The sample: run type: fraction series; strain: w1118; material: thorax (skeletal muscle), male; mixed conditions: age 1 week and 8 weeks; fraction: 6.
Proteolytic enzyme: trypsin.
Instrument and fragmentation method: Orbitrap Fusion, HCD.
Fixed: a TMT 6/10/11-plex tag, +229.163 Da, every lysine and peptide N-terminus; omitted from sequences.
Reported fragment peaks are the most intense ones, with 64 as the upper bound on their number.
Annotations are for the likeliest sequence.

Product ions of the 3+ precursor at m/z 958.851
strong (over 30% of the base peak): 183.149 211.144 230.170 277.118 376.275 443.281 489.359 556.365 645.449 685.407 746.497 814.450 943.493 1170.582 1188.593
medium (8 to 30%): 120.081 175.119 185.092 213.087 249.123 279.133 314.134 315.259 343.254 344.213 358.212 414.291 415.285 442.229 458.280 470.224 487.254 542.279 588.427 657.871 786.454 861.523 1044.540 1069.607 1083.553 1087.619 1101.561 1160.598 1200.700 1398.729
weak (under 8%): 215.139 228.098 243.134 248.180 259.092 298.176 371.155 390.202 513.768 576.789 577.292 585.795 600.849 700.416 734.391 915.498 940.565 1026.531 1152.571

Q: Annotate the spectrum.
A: 376.275 -> y1 +K | 489.359 -> y2 +I | 588.427 -> y3 +V | 645.449 -> y4 +G | 746.497 -> y5 +T | 861.523 -> y6 +D | 1087.619 -> y8 +EP | 1200.700 -> y9 +I | 600.849 -> y9++ | 344.213 -> b1 +N | 443.281 -> b2 +V | 556.365 -> b3 +I | 685.407 -> b4 +E | 814.450 -> b5 +E | 943.493 -> b6 +E | 1044.540 -> b7 +T | 1101.561 -> b8 +G | 1188.593 -> b9 +S | 1398.729 -> b11 +PI | 940.565 -> y7-H2O | 1069.607 -> y8-H2O | 786.454 -> y12-H2O++ | 1026.531 -> b7-H2O | 1083.553 -> b8-H2O | 1170.582 -> b9-H2O | 415.285 -> a2 | 915.498 -> a6 | 1160.598 -> a9 | 183.149 -> int(PI-CO) | 185.092 -> int(SP) | 211.144 -> int(PI) | 213.087 -> int(PD) | 215.139 -> int(IE-CO) | 243.134 -> int(IE) | 249.123 -> int(FE-CO) | 259.092 -> int(EE) | 277.118 -> int(FE) | 298.176 -> int(SPI) | 314.134 -> int(PDT) | 358.212 -> int(PIF) | 371.155 -> int(PDTG) | 390.202 -> int(IFE) | 470.224 -> int(PDTGV) | 487.254 -> int(PIFE) | 120.081 -> imm. F | 230.170 -> intact tag

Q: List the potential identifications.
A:
1) NVIEEETGSPIFEIEPDTGVIK (0.99)

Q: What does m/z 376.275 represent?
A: The m/z 376.275 peak is y1, meaning the last residue (K), charge 1+.